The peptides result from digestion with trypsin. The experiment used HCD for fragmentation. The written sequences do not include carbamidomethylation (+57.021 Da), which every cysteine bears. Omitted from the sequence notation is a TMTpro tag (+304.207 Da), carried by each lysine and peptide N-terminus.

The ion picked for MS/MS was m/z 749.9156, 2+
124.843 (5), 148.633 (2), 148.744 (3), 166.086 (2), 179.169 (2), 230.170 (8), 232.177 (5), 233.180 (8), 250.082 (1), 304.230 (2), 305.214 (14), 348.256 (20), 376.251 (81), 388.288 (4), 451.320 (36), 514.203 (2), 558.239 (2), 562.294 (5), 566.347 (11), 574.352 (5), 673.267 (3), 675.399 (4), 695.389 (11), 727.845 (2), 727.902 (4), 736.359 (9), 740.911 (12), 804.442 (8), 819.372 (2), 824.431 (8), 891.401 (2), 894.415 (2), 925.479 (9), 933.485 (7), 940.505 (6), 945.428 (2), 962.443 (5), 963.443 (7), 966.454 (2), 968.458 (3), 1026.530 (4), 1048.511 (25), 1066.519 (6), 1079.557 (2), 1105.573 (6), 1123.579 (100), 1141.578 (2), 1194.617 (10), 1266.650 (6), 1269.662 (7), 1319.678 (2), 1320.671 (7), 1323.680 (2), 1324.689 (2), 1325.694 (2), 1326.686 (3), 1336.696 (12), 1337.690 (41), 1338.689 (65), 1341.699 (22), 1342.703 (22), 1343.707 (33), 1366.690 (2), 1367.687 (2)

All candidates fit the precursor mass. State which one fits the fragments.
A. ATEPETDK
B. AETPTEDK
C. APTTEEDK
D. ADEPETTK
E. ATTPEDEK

C - APTTEEDK. b and y ion matches: 7 for A, 9 for B, 14 for C, 5 for D and 9 for E.

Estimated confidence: almost certain
Matched peaks:
ion	m/z
whole tag	305.21
a1	348.26
b1	376.25
y1	451.32
internal-PTTEE	558.24
y7^2+	562.29
y2	566.35
b3	574.35
internal-PTTEED	673.27
b4	675.40
y3	695.39
prec-18^2+	740.91
b5	804.44
y4	824.43
y5	925.48
b6	933.49
y6	1026.53
b7	1048.51
y7-18	1105.57
y7	1123.58